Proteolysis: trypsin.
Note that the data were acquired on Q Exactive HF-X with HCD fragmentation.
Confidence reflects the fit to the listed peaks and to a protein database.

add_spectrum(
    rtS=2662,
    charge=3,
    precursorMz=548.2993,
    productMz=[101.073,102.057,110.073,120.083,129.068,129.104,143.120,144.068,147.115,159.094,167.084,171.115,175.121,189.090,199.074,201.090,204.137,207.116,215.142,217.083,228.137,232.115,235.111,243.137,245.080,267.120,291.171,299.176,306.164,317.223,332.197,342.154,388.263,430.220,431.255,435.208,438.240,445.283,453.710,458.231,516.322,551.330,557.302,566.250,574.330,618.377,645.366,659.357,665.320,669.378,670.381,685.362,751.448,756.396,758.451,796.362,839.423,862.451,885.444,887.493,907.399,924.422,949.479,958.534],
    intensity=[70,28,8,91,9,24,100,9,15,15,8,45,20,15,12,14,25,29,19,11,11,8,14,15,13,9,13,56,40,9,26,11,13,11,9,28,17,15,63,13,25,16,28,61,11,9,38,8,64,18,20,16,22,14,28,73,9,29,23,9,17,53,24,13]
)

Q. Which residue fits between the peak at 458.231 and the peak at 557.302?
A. Gap of 99.071 observed, consistent with residue mass 99.068 for valine (V).

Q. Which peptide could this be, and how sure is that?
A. KAEEVQAEIEALGQK, 99%

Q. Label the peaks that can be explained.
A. 147.115 (y1) | 332.197 (y3) | 445.283 (y4) | 516.322 (y5) | 645.366 (y6) | 758.451 (y7) | 887.493 (y8) | 958.534 (y9) | 458.231 (b4) | 557.302 (b5) | 685.362 (b6) | 756.396 (b7) | 885.444 (b8) | 129.104 (y1-H2O) | 101.073 (imm. Q) | 102.057 (imm. E)
Likely interfering peptide: AVQMVMEMR (2+, m/z 547.77): 171.115 (b2) | 175.121 (y1) | 299.176 (b3) | 306.164 (y2) | 430.220 (b4) | 435.208 (y3) | 566.250 (y4) | 665.320 (y5) | 796.362 (y6) | 924.422 (y7)